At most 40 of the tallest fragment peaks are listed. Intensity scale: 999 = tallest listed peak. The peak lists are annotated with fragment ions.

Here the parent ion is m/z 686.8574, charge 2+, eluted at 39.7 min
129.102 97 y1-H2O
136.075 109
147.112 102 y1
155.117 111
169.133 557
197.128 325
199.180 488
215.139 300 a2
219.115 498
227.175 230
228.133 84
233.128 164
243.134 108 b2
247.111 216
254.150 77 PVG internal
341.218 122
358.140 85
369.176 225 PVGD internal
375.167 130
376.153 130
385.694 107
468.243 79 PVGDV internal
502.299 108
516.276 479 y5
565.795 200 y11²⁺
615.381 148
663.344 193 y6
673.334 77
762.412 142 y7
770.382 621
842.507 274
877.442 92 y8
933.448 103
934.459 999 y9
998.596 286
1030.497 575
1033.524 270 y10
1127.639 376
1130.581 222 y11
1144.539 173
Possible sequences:
* ELPVGDVFPNGTK: very strong
PTMs: none
Theoretical neutral mass: 1371.7034 Da
Share of listed intensity explained: 37%
Cleavages seen: 8 of 12
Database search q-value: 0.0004
Source protein: Candidate alpha glycosidase Glycoside hydrolase family 13 (Fjoh_1398, A5FK35)
Location: 510-522
Organism: Flavobacterium johnsoniae
Residues the ladder does not order: E1-L2, P9-T12
Another precursor seems to contribute: LINPYPYTFSR, charge 2, m/z 685.86; its peaks: b2 227.175, b3 341.218, y6 770.382, y7 933.448, y8 1030.497, y9 1144.539

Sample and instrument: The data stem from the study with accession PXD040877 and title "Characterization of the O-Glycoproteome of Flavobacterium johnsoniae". The specimen is from Flavobacterium johnsoniae UW101. Sample conditions: strain: UW101; extract: SDS-PAGE gel bands, trypsin digest. Enzymatic digestion was performed using trypsin. Acquired on Orbitrap Fusion Lumos.